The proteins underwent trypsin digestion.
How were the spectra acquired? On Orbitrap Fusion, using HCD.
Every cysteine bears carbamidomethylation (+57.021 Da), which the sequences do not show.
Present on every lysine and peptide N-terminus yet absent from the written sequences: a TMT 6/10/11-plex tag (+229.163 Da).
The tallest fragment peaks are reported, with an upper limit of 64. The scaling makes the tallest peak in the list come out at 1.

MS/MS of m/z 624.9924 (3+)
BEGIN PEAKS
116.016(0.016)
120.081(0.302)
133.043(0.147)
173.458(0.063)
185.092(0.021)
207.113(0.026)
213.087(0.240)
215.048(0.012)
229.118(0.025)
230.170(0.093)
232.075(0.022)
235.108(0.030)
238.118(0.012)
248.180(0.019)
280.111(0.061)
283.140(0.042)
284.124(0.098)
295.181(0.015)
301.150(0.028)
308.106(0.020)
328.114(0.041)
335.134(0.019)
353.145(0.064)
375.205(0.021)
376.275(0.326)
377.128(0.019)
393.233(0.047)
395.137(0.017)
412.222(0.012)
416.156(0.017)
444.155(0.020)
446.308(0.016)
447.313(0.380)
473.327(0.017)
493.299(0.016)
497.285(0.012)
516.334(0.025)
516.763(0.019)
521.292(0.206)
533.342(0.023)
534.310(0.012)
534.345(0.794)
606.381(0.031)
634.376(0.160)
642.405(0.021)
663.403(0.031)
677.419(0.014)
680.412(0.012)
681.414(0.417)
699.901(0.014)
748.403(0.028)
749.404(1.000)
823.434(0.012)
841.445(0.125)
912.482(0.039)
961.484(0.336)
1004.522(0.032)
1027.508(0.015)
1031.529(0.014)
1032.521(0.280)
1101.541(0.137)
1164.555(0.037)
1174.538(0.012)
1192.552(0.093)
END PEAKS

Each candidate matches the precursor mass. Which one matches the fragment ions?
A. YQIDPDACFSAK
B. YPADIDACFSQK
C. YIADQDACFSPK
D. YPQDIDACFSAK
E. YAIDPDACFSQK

YQIDPDACFSAK, listed as A. Counting the matched b and y ions gives 14 for A, 2 for B, 3 for C, 11 for D and 2 for E.

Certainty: 99%
Ion assignments: 749.404 is b4; 534.345 is y3; 681.414 is y4; 447.313 is y2; 961.484 is b6; 376.275 is y1; 120.081 is imm F; 1032.521 is b7; 213.087 is int. DP; 521.292 is b2; 634.376 is b3; 133.043 is imm C(cam); 841.445 is y5; 284.124 is int. PDA; 230.170 is whole tag; 1192.552 is b8; 280.111 is int. CF-CO; 393.233 is b1; 328.114 is int. DPD; 912.482 is y6; 1164.555 is a8; 1004.522 is a7; 606.381 is a3; 663.403 is y4-H2O; 235.108 is int. FS; 207.113 is int. FS-CO; 229.118 is int. ID; 516.334 is y3-H2O; 232.075 is int. AC; 185.092 is int. DP-CO; 444.155 is int. PDAC; 308.106 is int. CF; 377.128 is int. CFS-H2O; 395.137 is int. CFS; 493.299 is a2; 1027.508 is y7; 412.222 is y5-H2O++; 1174.538 is b8-H2O; 823.434 is y5-H2O